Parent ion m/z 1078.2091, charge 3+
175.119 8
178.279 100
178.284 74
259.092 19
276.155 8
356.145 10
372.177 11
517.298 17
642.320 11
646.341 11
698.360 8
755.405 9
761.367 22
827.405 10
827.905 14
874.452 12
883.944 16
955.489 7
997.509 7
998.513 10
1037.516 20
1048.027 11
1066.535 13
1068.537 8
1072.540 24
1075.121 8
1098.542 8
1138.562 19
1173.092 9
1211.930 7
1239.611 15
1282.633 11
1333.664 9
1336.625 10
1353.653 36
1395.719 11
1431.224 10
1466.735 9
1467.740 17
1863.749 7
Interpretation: EELPEEWKLDGLVDLINTTYLDEGALEK
How sure: 0.90
Molecular formula: C145H226N32O51; Calculated monoisotopic mass: 3231.6075 Da; Precursor mass error: -0.6 ppm; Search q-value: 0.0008; From protein: Protein translocase subunit SecA (secA, P28366); Residues: 646-673; Protein's organism: Bacillus subtilis; Residues the ladder does not order: P4-D14, G24-L26, E27-K28
Ion assignments:
b2 259.092
y2 276.155
int PEE 356.145
b3 372.177
y5 517.298
y6 646.341
y7 761.367
b14²⁺ 827.405
b14²⁺ 13C 827.905
y8 874.452
b15²⁺ 883.944
b17²⁺ 997.509
y9 1037.516
b18²⁺ 1048.027
parent-NH3³⁺ 1072.540
y10 1138.562
y11 1239.611
y12-NH3 1336.625
y12 1353.653
y25²⁺ 1431.224
y13 1466.735

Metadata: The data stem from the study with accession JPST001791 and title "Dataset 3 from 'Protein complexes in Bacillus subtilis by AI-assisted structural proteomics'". The sample comes from Bacillus subtilis subsp. subtilis str. 168. In-cell crosslinking mass spectrometry with the cleavable crosslinker DSSO was used to map protein-protein interactions in Bacillus subtilis. For this dataset the soluble proteome of crosslinked cells was separated by protein size exclusion chromatography into pools, each digested, with crosslinked peptides enriched and fractionated by cation exchange and peptide size exclusion chromatography before LC-MS; results were used to validate AlphaFold-Multimer models. Recorded for this sample: strain: 168; material: cells, soluble proteome; treatment: in-cell crosslinking with DSSO; extract: crosslinked peptides enriched by cation exchange and size exclusion chromatography. Proteolytic enzyme: trypsin. For these measurements the instrument was Orbitrap Fusion Lumos.